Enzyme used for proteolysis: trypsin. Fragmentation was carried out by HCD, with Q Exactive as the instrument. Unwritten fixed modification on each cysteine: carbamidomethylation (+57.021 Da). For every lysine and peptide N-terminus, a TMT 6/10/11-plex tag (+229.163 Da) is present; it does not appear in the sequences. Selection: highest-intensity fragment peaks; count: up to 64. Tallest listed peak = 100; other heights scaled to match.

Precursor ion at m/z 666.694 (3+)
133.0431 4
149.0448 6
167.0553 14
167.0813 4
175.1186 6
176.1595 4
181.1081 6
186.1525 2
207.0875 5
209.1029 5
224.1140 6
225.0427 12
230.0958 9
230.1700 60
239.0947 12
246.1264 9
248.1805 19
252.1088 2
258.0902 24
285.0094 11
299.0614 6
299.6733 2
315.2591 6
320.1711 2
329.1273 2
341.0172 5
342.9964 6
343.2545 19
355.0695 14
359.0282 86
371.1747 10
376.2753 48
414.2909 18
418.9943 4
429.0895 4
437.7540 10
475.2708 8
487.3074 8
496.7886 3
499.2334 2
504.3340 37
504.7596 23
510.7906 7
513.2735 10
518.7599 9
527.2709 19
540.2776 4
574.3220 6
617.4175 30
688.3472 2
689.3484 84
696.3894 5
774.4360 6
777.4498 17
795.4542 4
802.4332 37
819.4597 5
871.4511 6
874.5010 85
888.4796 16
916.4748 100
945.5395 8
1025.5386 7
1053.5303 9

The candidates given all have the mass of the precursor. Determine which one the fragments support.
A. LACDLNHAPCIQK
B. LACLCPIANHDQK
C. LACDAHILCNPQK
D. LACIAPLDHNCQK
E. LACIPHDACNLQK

(A)
The b and y ion matches total 15 for A, 5 for B, 6 for C, 5 for D and 6 for E.

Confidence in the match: 0.99
Labelled peaks:
ion	m/z
immonium C(cam)	133.0431
internal HA-CO	181.1081
internal HA	209.1029
internal NH-CO	224.1140
internal PC-CO	230.0958
intact tag	230.1700
internal NH	252.1088
internal PC	258.0902
a1+	315.2591
internal APC	329.1273
b1+	343.2545
internal PCI	371.1747
y1+	376.2753
b2+	414.2909
y5++	437.7540
y2-NH3+	487.3074
internal PCIQ	499.2334
y2+	504.3340
b7-NH3++	518.7599
b7++	527.2709
b3+	574.3220
y3+	617.4175
b4+	689.3484
a5+	774.4360
y4+	777.4498
b5+	802.4332
y5+	874.5010
a6+	888.4796
b6+	916.4748
y6+	945.5395
a7+	1025.5386
b7+	1053.5303